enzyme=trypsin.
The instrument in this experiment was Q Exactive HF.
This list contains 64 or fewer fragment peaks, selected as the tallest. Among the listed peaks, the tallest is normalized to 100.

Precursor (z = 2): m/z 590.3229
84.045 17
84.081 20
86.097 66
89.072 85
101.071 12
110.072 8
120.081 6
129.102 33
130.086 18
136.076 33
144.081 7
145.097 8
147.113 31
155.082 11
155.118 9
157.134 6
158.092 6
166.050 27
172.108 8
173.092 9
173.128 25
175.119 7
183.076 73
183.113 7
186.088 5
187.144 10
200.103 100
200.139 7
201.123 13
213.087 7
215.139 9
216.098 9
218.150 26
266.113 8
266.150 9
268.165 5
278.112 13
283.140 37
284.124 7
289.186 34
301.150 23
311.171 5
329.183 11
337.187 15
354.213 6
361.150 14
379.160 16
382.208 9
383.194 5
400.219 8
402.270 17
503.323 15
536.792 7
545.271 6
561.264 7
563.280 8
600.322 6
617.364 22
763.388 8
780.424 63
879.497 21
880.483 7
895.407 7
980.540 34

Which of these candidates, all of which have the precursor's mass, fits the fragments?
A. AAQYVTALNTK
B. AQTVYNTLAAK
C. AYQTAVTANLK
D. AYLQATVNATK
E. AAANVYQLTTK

B: AQTVYNTLAAK.

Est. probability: 99%
Peak assignments: 147.113 = y1, 218.150 = y2, 289.186 = y3, 402.270 = y4, 503.323 = y5, 617.364 = y6, 780.424 = y7, 879.497 = y8, 980.540 = y9, 200.103 = b2, 301.150 = b3, 400.219 = b4, 563.280 = b5, 129.102 = y1-H2O, 130.086 = y1-NH3, 200.139 = y2-H2O, 201.123 = y2-NH3, 183.076 = b2-NH3, 283.140 = b3-H2O, 284.124 = b3-NH3, 382.208 = b4-H2O, 383.194 = b4-NH3, 545.271 = b5-H2O, 172.108 = a2, 187.144 = int. TL-CO, 215.139 = int. TL, 216.098 = int. NT, 278.112 = int. YN, 311.171 = int. QTV-H2O, 329.183 = int. QTV, 361.150 = int. YNT-H2O, 379.160 = int. YNT, 84.045 = Imm-Q-NH3, 84.081 = Imm-K-NH3, 86.097 = Imm-L/I, 101.071 = Imm-Q, 136.076 = Imm-Y